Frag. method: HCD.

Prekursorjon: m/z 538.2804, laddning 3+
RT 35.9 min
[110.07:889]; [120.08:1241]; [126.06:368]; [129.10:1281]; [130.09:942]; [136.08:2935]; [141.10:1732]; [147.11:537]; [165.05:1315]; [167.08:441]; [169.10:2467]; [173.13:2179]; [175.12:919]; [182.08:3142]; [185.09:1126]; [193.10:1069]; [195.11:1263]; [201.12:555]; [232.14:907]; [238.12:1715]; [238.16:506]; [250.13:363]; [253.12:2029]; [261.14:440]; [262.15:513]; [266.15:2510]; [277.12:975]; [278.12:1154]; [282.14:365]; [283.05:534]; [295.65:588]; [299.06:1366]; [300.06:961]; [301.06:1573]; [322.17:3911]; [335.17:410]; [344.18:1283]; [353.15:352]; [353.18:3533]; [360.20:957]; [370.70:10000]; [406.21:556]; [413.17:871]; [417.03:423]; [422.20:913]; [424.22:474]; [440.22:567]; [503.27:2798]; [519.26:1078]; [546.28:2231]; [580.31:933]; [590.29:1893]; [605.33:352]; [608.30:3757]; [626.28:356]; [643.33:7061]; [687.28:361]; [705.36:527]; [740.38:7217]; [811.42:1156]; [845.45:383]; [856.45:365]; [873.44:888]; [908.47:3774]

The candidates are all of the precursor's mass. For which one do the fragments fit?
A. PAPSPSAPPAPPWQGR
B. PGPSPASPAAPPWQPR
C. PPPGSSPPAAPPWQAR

Best fit: A

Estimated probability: 99%
Explained peaks: 141.10 -> a2; 167.08 -> int PS-H2O; 169.10 -> b2; 175.12 -> y1; 185.09 -> int PS; 195.11 -> int PP; 232.14 -> y2; 238.16 -> a3; 266.15 -> b3; 282.14 -> int PSP; 322.17 -> y5++; 335.17 -> b4-H2O; 353.18 -> b4; 360.20 -> y3; 370.70 -> y6++; 406.21 -> y7++; 440.22 -> int PSPSA; 503.27 -> y9++; 519.26 -> b6-H2O; 546.28 -> y4; 580.31 -> a7; 590.29 -> b7-H2O; 608.30 -> b7; 643.33 -> y5; 705.36 -> b8; 740.38 -> y6; 811.42 -> y7; 845.45 -> a10; 873.44 -> b10; 908.47 -> y8